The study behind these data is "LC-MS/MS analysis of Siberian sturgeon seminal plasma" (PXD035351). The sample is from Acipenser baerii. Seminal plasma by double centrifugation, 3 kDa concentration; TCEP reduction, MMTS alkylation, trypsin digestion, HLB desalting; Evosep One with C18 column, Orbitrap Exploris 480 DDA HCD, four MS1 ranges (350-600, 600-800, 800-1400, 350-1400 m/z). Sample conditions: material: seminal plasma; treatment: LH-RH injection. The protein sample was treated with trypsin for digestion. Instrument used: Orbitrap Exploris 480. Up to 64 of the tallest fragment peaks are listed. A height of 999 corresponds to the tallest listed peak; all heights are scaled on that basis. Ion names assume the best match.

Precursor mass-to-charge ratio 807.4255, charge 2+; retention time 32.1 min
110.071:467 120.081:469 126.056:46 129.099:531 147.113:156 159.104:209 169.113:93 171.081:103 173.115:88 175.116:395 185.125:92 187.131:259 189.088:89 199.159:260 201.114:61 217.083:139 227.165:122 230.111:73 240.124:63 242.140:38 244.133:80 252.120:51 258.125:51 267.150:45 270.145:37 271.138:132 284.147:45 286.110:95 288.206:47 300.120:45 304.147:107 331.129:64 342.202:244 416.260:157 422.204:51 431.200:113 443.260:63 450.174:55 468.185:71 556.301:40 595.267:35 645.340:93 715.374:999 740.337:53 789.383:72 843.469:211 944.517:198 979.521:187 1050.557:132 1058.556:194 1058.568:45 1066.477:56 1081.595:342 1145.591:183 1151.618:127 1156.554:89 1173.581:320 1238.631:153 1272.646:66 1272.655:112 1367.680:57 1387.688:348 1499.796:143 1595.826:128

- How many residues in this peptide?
  It has 14 residues.

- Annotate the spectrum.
  - y1, 175.116
- y3, 416.260
- y6, 715.374
- y7, 843.469
- y8, 944.517
- y9, 1058.556
- y10, 1173.581
- y11, 1272.655
- y12, 1387.688
- b3, 342.202
- b5, 556.301
- y10-NH3, 1156.554
- b9-NH3, 979.521
- int(PSD), 300.120

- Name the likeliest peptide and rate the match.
  LLDVDNTKPSDLQR
Certainty: 99%
Other contenders: none

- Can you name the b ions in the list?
  b3 and b5.

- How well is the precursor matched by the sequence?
  The calculated m/z is 807.4283, so the error is -3.5 ppm.

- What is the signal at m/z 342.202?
  The identity of the m/z 342.202 peak is b3: the first 3 residues (LLD), charge 1+.